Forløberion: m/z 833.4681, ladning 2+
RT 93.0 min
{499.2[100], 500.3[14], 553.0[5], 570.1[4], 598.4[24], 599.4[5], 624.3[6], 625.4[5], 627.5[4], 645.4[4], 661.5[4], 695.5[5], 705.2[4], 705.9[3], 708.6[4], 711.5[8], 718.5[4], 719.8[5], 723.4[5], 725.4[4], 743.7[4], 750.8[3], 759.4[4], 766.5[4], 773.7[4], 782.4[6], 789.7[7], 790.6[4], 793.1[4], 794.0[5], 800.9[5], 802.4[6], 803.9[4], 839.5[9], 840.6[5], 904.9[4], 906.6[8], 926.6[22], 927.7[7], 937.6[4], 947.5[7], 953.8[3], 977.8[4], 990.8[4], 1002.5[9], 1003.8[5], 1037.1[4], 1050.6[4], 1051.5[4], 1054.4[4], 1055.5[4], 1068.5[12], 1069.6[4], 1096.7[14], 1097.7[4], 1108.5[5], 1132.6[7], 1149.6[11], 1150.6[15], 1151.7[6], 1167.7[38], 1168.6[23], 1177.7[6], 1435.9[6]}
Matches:
* VDLGNAGLSGALVPGLGR (very high, 99%)
PTMs: none | Chemical formula: C72H124N22O23 | Theoretical neutral mass: 1664.9210 Da | Error: +0.4 ppm | Matched intensity: 60% | Bond coverage: 7 of 17 | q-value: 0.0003 | Neutral mass: 1664.922 Da | Order not shown by the fragments: V1-N5, G7-L8, V13-R18
Fragment annotation: y5 or b5 (499.2); b6 (570.1); y6 (598.4); y7 (711.5); b8-NH3 (723.4); y8 (782.4); y9 (839.5); y9 M+1 (840.6); y10 (926.6); y10 M+1 (927.7); b11-H2O (937.6); b12-H2O (1050.6); b12-NH3 (1051.5); b12 (1068.5); b12 M+1 (1069.6); y12 (1096.7); y12 M+1 (1097.7); b13-H2O or y13-H2O (1149.6); b13-NH3 or y13-NH3 (1150.6); y13 (1167.7); y13 M+1 (1168.6)

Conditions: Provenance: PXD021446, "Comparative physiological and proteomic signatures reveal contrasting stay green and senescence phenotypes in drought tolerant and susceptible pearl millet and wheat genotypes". The study's record names Triticum aestivum and [Pennisetum] glaucum subsp. monodii. Comparative physiological and proteomic study of drought stress responses in drought-tolerant and susceptible genotypes of pearl millet (843-22B, ICTP8203) and wheat (White Fife, TRI 5630). Roots, leaves and seeds were collected from well-watered control and drought-stressed plants with four biological replicates per condition to define stay-green and senescence proteome signatures. Proteins were digested with trypsin. Acquisition: CID on LTQ Orbitrap Elite. Fragment masses are of low resolution, good to about 0.5 m/z.